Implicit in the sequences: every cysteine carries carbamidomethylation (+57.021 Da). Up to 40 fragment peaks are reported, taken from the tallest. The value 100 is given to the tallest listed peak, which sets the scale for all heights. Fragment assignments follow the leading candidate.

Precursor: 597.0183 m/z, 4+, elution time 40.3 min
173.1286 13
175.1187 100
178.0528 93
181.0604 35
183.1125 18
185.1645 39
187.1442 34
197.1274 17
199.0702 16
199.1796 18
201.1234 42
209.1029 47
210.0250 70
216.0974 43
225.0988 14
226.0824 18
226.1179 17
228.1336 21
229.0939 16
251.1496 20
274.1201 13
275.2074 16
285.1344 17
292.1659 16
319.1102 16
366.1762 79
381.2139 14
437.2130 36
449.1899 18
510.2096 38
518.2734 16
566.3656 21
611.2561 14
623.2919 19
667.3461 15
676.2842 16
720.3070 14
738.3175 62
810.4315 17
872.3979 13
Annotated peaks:
381.2139  y3
518.2734  y4
366.1762  b3
437.2130  b4
623.2919  b5
738.3175  b6
611.2561  y10-NH3(2+)
720.3070  b6-H2O
201.1234  a2
510.2096  internal HAWD
Assignment: DLHAWDPPSQNSFQEDHSFK [high]
Elemental formula: C106H145N29O35
Mass error: -0.7 ppm
Matched intensity: 29%
Backbone bonds with an ion: 6 of 19
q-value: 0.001
Precursor neutral mass: 2384.044 Da

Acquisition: Sample organism: Xenopus laevis. Sample conditions: material: oocyte lysate, cross-linked, size-exclusion void-volume fractions; time: stage II oocyte. The peptides result from digestion with trypsin. Tandem mass spectra were obtained on Q Exactive.